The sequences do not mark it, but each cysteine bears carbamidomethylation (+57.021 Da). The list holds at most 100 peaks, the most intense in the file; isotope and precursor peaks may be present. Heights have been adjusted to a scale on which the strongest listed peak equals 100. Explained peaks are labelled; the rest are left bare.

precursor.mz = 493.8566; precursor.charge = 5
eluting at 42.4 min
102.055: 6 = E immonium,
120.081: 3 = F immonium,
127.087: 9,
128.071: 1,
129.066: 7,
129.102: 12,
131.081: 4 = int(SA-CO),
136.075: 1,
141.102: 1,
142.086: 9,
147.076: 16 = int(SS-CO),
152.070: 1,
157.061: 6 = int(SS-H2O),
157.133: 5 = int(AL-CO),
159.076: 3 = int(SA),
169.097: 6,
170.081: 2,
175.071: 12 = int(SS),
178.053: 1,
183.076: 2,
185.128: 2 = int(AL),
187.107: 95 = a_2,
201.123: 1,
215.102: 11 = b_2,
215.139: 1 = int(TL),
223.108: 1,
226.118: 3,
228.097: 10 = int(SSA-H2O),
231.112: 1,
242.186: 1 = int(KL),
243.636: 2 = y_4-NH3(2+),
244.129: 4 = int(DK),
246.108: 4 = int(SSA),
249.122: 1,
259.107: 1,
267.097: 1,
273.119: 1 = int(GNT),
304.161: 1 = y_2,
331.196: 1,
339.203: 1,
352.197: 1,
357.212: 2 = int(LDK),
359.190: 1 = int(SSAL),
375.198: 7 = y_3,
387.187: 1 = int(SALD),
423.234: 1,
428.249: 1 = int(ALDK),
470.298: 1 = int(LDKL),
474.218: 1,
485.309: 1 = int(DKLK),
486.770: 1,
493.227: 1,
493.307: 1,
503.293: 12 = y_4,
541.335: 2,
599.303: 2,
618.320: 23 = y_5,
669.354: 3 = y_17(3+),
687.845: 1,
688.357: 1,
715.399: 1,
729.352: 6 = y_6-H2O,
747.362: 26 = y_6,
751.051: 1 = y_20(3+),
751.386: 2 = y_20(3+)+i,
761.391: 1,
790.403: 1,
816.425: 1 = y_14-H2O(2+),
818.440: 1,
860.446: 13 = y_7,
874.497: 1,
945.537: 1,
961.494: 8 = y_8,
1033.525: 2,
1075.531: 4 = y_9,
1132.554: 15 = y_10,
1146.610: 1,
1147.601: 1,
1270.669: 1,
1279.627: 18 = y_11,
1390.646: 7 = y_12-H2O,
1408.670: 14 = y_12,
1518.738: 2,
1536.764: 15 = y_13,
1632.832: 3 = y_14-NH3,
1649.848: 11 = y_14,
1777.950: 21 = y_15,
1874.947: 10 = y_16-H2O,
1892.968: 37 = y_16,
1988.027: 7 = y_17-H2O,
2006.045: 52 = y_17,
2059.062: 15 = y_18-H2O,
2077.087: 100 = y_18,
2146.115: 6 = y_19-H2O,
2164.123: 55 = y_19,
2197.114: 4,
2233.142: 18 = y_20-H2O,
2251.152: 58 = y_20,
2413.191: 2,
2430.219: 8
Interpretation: DVSSALDKLKEFGNTLEDKARE
Estimated probability: 99%
Also possible: none found
PTMs: none
Elemental formula: C105H173N29O39
Monoisotopic mass: 2464.2445 Da
Mass error: +0.8 ppm
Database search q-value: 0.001
From protein: Apolipoprotein C-I (APOC1, P02654)
Residues: 29-50
Neutral mass: 2464.247 Da

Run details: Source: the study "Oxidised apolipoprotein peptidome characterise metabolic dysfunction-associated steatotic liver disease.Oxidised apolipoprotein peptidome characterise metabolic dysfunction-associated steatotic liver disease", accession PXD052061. The biological source of the sample is Homo sapiens. Conditions of this sample: material: serum. The peptides under study were measured in the absence of a protease digestion step. Spectrometer: Q Exactive.